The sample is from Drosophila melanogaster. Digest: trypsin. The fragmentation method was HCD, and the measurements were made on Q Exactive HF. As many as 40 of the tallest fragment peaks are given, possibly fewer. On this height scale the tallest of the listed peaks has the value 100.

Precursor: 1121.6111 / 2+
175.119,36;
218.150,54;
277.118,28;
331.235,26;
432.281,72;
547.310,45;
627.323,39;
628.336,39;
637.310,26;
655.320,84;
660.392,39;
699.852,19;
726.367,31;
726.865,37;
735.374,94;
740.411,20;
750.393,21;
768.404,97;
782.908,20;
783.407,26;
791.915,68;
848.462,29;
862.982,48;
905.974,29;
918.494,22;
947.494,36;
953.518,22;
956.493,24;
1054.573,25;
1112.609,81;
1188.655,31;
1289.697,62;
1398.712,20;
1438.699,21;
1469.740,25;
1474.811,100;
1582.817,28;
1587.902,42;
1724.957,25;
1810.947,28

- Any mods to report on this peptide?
  Reportable modification: yes; carbamidomethylation on K7.

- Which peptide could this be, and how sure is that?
  #1 EFLQHIK(cam)TSEQALLDTIAK (confidence 0.90)

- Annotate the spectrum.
  218.150 = y2; 277.118 = b2; 331.235 = y3; 432.281 = y4; 547.310 = y5; 627.323 = a5; 637.310 = b5-H2O; 655.320 = b5; 660.392 = y6; 699.852 = b11++; 726.367 = b12-H2O++; 726.865 = b12-NH3++; 735.374 = b12++; 740.411 = a6; 750.393 = b6-H2O; 768.404 = b6; 782.908 = b13-H2O++; 783.407 = b13-NH3++; 791.915 = b13++; 848.462 = b14++; 862.982 = y15++; 905.974 = b15++; 918.494 = y16-NH3++; 947.494 = b16-H2O++; 953.518 = b7; 956.493 = b16++; 1054.573 = b8; 1112.609 = prec-H2O++; 1188.655 = y11; 1289.697 = y12; 1398.712 = b11; 1469.740 = b12; 1474.811 = y13; 1582.817 = b13; 1587.902 = y14; 1724.957 = y15; 1810.947 = b15

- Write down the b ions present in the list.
  b2, b5, b6, b7, b8, b11, b12, b13, b14, b15 and b16.

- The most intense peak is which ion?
  The peak at m/z 1474.811 is the ion y13, which here means the last 13 residues (KTSEQALLDTIAK), charge 1+.

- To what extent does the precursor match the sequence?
  Taking 1121.6075 as the calculated m/z, the error equals +3.2 ppm.